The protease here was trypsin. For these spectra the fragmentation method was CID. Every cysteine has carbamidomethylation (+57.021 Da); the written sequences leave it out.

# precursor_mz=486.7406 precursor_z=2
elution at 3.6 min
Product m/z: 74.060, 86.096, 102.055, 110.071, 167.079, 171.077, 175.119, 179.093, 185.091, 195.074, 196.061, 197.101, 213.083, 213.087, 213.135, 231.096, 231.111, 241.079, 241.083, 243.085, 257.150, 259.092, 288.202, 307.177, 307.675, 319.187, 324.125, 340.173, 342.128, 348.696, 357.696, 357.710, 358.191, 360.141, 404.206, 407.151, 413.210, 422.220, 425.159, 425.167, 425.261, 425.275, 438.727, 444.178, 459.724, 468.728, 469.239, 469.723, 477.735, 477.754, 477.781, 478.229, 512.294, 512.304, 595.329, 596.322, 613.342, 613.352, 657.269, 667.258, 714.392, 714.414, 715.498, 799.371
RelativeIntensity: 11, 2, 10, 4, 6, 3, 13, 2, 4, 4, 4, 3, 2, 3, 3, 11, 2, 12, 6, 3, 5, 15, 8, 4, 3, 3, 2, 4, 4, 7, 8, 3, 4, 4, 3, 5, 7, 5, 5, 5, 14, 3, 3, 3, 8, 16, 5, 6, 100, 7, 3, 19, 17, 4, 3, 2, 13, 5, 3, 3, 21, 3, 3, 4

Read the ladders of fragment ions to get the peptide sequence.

In neutral form, the 2+ precursor at m/z 486.7406 has a mass of 971.467 Da.

Reading the y ions from the C-terminus, with water plus a proton (19.018) as the start:
y1 175.119: +156.101 = R
y2 288.202: +113.083 = L/I
y3 425.261: +137.059 = H
y4 512.294: +87.033 = S
y5 613.342: +101.048 = T
y6 714.392: +101.050 = T
From the last y ion to the intact peptide (MH+): 258.08 = perhaps E + E

b ions: N-terminus first, starting mass one proton (1.007):
b2 259.092: +258.085 = perhaps E + E
b3 360.141: +101.049 = T

Together the steps give [258.085 Da]TTSHLR, with each open stretch written as its mass. Leu and Ile weigh the same, so both are written L.

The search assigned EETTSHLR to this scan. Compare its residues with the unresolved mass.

EE accounts for the 258.085 gap (calc. 258.085).
Whole peptide: calculated 971.467 Da, measured 971.467.

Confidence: 99%
Assignments: 477.735 prec-18^2; 714.392 y6; 478.229 prec-17^2; 512.294 y4; 259.092 b2; 425.261 y3; 613.342 y5; 175.119 y1; 74.060 immonium T; 231.096 a2; 102.055 a1; 357.696 y6^2; 288.202 y2; 413.210 y7-18^2; 348.696 y6-18^2; 241.083 b2-18; 422.220 y7^2; 307.177 y5^2; 110.071 immonium H; 342.128 b3-18; 360.141 b3; 595.329 y5-18; 596.322 y5-17; 86.096 immonium L/I